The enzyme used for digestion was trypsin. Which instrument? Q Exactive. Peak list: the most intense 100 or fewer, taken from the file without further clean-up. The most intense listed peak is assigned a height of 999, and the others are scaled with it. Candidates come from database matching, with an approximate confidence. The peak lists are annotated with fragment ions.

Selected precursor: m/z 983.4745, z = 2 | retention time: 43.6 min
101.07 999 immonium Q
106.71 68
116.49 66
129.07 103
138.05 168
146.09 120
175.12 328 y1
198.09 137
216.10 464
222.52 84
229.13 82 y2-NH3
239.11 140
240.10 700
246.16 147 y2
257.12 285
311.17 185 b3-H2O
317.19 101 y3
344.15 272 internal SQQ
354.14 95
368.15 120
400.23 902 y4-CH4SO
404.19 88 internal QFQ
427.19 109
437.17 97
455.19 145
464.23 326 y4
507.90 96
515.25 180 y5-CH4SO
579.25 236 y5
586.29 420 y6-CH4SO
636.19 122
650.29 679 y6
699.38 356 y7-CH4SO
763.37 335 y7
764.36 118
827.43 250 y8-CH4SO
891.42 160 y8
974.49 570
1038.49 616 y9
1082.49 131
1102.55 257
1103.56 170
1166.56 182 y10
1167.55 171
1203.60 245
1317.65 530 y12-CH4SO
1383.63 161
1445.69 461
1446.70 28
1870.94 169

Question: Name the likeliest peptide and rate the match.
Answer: ISQQQNTQFQLADM(ox)AAR (99%)

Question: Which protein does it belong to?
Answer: Cyclohex-1-ene-1-carbonyl-CoA dehydrogenase (HMPREF9195_00088, A0AA87THK4, Treponema medium), residues 280 to 296.

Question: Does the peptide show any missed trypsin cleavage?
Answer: The peptide contains none.